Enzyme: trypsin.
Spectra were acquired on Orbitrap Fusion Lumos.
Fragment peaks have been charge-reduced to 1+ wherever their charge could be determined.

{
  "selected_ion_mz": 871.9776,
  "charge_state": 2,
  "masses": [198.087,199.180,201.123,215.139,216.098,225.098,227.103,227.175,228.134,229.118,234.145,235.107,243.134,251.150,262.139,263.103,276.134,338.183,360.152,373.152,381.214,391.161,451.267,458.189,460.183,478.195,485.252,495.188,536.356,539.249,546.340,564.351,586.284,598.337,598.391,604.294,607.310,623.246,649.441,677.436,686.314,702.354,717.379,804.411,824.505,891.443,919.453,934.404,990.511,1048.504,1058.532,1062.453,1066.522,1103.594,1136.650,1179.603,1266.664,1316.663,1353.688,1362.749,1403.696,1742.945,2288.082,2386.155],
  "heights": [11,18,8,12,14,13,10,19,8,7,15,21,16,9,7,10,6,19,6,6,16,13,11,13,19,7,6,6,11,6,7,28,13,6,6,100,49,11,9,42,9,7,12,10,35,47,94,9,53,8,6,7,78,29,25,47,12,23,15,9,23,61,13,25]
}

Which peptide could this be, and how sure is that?
LLISHLFPTNPEFSK
Chance of being right: 0.99

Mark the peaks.
198.087	int. TN-H2O
199.180	a2
201.123	int. IS
216.098	int. TN
225.098	int. SH
227.103	int. PE
227.175	b2
234.145	y2
235.107	int. FS
251.150	int. HL
338.183	int. ISH
381.214	y3
451.267	int. LISH
485.252	int. SHLF
536.356	a5
539.249	int. PTNPE
546.340	b5-H2O
564.351	b5
607.310	y5
649.441	a6
677.436	b6
686.314	int. PTNPEF
702.354	y12²⁺
824.505	b7
919.453	y8
1048.504	y9-H2O
1066.522	y9
1136.650	b10
1179.603	y10
1316.663	y11
1362.749	b12
1403.696	y12
1742.945	prec

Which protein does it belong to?
GTPase-activating protein BEM2/IPL2 (BEM2, P39960), residues 650 to 664.

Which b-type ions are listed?
b2, b5, b6, b7, b10 and b12.